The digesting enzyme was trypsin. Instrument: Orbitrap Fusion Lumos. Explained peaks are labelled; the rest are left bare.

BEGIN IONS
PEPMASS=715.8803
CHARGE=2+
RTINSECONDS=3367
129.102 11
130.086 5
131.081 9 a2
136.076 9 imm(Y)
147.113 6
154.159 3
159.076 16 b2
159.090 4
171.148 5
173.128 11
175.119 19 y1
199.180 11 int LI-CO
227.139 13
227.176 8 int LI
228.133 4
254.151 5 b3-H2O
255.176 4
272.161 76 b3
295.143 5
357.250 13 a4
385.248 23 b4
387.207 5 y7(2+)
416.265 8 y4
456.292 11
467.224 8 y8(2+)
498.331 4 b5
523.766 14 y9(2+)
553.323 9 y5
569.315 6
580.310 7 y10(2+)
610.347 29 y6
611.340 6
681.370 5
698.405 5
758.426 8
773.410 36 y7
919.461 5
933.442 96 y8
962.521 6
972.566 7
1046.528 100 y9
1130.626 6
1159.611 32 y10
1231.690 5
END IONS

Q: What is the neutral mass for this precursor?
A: The expression (m/z − 1.00728) × 2 evaluates to 1429.746 Da.

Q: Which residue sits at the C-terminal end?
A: Arginine (R).

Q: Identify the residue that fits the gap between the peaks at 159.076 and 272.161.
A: Difference 113.085, in line with leucine or isoleucine (L/I) (residue mass 113.084).

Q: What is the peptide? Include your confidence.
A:
1) SALILC[Carbamidomethyl]YGHVAAR [confident, 99%]

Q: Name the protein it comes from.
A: Maestro heat-like repeat-containing protein family member 1 (MROH1, Q8NDA8), residues 738 to 750.

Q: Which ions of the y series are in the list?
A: y1, y4, y5, y6, y7, y8, y9 and y10.

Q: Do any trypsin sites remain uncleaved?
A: No missed cleavages.

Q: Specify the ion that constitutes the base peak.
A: m/z 1046.528 is identified as y9, representing the last 9 residues (LCYGHVAAR), charge 1+.